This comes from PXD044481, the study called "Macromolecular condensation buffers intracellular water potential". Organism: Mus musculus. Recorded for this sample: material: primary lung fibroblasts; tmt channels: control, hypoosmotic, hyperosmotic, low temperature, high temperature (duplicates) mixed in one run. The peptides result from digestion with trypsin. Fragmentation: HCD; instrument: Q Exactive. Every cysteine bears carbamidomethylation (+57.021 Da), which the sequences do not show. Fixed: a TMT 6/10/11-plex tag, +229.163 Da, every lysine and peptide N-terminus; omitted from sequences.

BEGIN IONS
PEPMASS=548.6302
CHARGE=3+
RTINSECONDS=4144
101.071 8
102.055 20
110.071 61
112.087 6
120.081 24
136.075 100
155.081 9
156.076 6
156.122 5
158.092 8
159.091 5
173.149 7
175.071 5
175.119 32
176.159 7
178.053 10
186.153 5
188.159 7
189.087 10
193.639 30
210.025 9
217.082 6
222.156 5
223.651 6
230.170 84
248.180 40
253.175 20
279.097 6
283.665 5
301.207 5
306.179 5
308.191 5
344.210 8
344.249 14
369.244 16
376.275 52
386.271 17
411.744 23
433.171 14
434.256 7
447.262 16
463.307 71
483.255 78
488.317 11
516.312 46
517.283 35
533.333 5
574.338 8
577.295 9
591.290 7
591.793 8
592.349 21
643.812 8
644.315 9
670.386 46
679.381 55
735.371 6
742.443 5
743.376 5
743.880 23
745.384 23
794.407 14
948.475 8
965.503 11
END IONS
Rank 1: RFPGYDSESK (0.99)
Formula: C68[13C]8H116N16[15N]2O22
Intensity explained: 61%
Cleavages seen: 7 of 9
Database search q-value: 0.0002
Species: Mus musculus
Measured neutral mass: 1642.869 Da
Explained peaks:
ion	m/z
immonium E	102.055
immonium R-NH3	112.087
immonium F	120.081
immonium Y	136.075
internal PG	155.081
internal SE-CO	189.087
b1^2	193.639
internal SE	217.082
whole tag	230.170
internal YD	279.097
b4^2	344.210
y1	376.275
b1	386.271
internal PGYD	433.171
y2	463.307
b6^2	483.255
b2-NH3	516.312
y3-H2O	574.338
b8^2	591.290
b8^2 iso1	591.793
y3	592.349
b4-NH3	670.386
y4	679.381
y5	794.407
b6-NH3	948.475
b6	965.503